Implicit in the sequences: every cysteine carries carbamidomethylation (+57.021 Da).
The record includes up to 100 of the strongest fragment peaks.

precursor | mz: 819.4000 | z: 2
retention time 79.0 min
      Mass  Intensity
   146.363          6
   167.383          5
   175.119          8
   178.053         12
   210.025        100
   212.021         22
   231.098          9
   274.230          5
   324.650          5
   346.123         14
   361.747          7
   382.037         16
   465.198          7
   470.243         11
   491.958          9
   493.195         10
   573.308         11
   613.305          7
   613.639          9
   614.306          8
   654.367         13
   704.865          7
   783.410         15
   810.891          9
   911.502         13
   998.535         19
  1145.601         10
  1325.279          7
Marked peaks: [(175.119, "y1 +R"), (470.243, "y4 +SHA"), (654.367, "y6 +AI"), (783.410, "y7 +E"), (911.502, "y8 +K"), (998.535, "y9 +S"), (1145.601, "y10 +F"), (573.308, "y10²⁺"), (231.098, "b2 +TE"), (346.123, "b3 +D"), (493.195, "b4 +F"), (465.198, "a4"), (810.891, "p-NH3²⁺")]
Leading candidate: TEDFFSKEAISHAR 99%
Precursor mass error: +0.6 ppm
Share of listed intensity explained: 40%
Bond coverage: 9 of 13
Organism: Trypanosoma cruzi
Observed mass: 1636.785 Da
Residues whose order the peaks leave open: T1-E2, A9-I10, S11-A13

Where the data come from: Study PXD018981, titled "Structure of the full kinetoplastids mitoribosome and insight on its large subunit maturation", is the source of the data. The study covers Leishmania tarentolae and Trypanosoma cruzi cruzi. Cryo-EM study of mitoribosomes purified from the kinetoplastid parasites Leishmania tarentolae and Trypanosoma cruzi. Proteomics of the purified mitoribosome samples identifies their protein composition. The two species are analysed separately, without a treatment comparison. The proteins underwent trypsin digestion. The experiment used Q Exactive as its mass spectrometer.